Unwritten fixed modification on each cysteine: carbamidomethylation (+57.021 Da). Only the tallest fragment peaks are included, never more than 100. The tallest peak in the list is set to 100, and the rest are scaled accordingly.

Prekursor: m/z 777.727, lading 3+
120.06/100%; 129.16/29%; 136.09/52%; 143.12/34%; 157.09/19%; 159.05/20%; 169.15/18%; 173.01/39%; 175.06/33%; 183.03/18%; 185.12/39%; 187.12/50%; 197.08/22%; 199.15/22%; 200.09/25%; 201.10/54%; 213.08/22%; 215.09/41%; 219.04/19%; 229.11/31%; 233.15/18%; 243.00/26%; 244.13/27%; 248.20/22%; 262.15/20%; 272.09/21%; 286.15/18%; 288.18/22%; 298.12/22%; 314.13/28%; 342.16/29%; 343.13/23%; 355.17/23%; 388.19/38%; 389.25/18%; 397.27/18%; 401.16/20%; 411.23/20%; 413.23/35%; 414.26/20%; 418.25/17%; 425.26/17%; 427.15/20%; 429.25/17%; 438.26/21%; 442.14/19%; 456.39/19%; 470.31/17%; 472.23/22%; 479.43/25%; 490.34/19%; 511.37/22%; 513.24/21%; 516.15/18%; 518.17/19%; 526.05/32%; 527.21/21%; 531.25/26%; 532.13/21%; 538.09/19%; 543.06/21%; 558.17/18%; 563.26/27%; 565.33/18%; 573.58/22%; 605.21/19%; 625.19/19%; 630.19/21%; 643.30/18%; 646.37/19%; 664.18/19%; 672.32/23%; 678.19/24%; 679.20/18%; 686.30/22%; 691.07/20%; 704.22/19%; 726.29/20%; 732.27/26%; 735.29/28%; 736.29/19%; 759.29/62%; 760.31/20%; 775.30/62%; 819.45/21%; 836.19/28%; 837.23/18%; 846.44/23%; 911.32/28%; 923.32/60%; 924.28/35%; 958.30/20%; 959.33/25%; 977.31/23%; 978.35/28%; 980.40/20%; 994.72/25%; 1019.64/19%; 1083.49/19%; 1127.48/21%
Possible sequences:
* LAYHVAQGANQYAPMTGAQALR (prob. 85%)
* something unlisted (prob. 15%)
Modified residues: none; Molecular formula: C102H159N31O30S; Monoisotopic mass: 2330.1590 Da; Intensity explained: 14%; Measured neutral mass: 2330.159 Da
Interpreted peaks:
- immonium Y, 136.09
- a2 or y1-H2O, 157.09
- y1, 175.06
- b2, 185.12
- y2, 288.18
- b9^2, 456.39
- b10^2, 513.24
- y5, 558.17
- y15^2, 775.30
- b9, 911.32
- b18^2, 923.32

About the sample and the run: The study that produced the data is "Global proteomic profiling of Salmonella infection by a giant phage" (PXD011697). The sample comes from Salmonella phage SPN3US. Sample conditions: material: cells; medium: M9CA medium with glucose. The proteins were cleaved with trypsin. Recorded on Orbitrap Fusion Lumos. Fragment m/z values are accurate only to about 0.5.